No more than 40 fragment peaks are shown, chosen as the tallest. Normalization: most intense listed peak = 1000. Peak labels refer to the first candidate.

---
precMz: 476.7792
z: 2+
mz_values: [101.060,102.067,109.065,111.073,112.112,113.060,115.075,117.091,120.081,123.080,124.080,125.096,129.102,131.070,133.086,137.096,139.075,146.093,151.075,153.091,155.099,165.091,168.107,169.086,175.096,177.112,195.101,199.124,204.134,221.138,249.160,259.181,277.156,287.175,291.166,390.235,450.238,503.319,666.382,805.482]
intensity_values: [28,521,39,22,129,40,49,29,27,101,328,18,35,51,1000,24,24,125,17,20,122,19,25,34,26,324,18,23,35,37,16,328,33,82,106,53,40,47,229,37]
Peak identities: y(2) +GK = 204.134 | y(3) +S = 291.166 | y(4) +V = 390.235 | y(5) +L = 503.319 | y(6) +Y = 666.382 | b(2) +[+26.0157]-FL = 287.175 | b(3) +Y = 450.238 | y(1)-18 = 129.102 | a(2) = 259.181 | imm(F) = 120.081
Candidates:
1. [+26.0157]-FLYLVSGK: 70%
Measured neutral mass: 951.544 Da

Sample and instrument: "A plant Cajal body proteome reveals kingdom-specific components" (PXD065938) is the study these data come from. The specimen is from Nicotiana benthamiana. Sample conditions: material: leaf nuclear fractions and isolated Cajal bodies; extract: fluorescence-activated sorted nuclei and particles, crosslink reversed; method: label-free, Orbitrap Exploris 480, top20 HCD; pooled peak list. The proteins had been digested by trypsin. Fragment m/z values are singly charged equivalents where a charge could be assigned, and as recorded otherwise.